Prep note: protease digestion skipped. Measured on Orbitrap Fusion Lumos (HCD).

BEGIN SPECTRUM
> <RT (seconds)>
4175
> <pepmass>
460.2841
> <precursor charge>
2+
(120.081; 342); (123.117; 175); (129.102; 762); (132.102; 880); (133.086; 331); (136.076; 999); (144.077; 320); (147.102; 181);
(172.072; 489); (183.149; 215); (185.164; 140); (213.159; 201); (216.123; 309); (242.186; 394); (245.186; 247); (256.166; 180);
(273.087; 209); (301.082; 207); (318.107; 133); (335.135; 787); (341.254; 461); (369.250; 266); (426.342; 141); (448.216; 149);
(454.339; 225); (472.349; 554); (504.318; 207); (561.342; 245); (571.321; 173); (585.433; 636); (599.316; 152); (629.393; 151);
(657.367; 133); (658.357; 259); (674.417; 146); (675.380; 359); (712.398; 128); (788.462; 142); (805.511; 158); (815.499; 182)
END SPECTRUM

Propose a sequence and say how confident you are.
NGYIKVLL (confidence 0.99)

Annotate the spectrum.
132.10 (y1), 136.08 (Imm-Y), 144.08 (a2), 172.07 (b2), 185.16 (int(VL-CO)), 213.16 (int(VL)), 242.19 (int(IK)), 245.19 (y2), 318.11 (b3-NH3), 335.14 (b3), 341.25 (int(IKV)), 448.22 (b4), 454.34 (y4-H2O), 472.35 (y4), 504.32 (int(YIKV)), 585.43 (y5), 657.37 (b6-H2O), 658.36 (b6-NH3), 675.38 (b6), 788.46 (b7), 805.51 (y7)

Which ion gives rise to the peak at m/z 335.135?
The peak at m/z 335.135 is the ion b3, which here means the first 3 residues (NGY), charge 1+.

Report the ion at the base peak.
m/z 136.076 = Imm-Y; the immonium ion of tyrosine.

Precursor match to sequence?
m/z calculated: 460.2842. Resulting error: -0.2 ppm.